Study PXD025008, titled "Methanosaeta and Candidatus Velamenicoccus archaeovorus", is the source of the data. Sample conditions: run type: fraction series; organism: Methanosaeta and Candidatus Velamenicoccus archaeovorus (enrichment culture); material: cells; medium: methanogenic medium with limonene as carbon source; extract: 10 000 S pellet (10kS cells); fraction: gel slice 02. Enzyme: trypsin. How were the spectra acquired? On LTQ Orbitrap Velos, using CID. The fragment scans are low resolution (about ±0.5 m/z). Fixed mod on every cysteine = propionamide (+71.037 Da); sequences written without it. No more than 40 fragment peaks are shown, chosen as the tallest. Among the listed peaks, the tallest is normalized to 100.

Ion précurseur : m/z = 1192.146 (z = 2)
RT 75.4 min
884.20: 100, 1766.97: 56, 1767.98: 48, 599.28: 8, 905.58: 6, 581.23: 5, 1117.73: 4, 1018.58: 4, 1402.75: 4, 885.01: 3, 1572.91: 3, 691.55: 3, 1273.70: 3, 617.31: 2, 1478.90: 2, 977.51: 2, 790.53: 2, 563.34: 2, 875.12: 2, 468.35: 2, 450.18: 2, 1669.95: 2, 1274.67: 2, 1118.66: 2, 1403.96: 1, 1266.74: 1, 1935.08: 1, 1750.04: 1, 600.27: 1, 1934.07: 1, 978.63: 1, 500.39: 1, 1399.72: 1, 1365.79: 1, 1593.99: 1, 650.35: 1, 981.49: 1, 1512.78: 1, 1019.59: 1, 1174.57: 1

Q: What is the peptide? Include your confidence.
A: DTSLTVPPGIEGVVIDVQIFQR (0.99)

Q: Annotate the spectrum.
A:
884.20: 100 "y16++", 1766.97: 56 "y16+", 1767.98: 48 "y16+ iso1", 599.28: 8 "b6-H2O+", 905.58: 6 "y7+", 581.23: 5 "unassigned", 1117.73: 4 "y9+", 1018.58: 4 "y8+", 1402.75: 4 "y12+", 885.01: 3 "unassigned", 1572.91: 3 "y14+", 691.55: 3 "y5+", 1273.70: 3 "y11+", 617.31: 2 "b6+", 1478.90: 2 "b15+", 977.51: 2 "unassigned", 790.53: 2 "y6+", 563.34: 2 "y4+", 875.12: 2 "unassigned", 468.35: 2 "unassigned", 450.18: 2 "unassigned", 1669.95: 2 "unassigned", 1274.67: 2 "y11+ iso1", 1118.66: 2 "y9+ iso1", 1403.96: 1 "unassigned", 1266.74: 1 "b13+", 1935.08: 1 "b19+ iso1", 1750.04: 1 "unassigned", 600.27: 1 "b6-H2O+ iso1", 1934.07: 1 "b19+", 978.63: 1 "unassigned", 500.39: 1 "unassigned", 1399.72: 1 "unassigned", 1365.79: 1 "b14+", 1593.99: 1 "unassigned", 650.35: 1 "unassigned", 981.49: 1 "b10+", 1512.78: 1 "unassigned", 1019.59: 1 "y8+ iso1", 1174.57: 1 "unassigned"

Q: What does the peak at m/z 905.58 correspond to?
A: The ion observed at m/z 905.58 is y7+. It represents the last 7 residues (DVQIFQR), charge 1+.

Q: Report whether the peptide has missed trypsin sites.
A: The peptide contains none.

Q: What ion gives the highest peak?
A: m/z 884.20 is y16++: the last 16 residues (PPGIEGVVIDVQIFQR), charge 2+.

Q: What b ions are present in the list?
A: b6, b10, b13, b14, b15 and b19.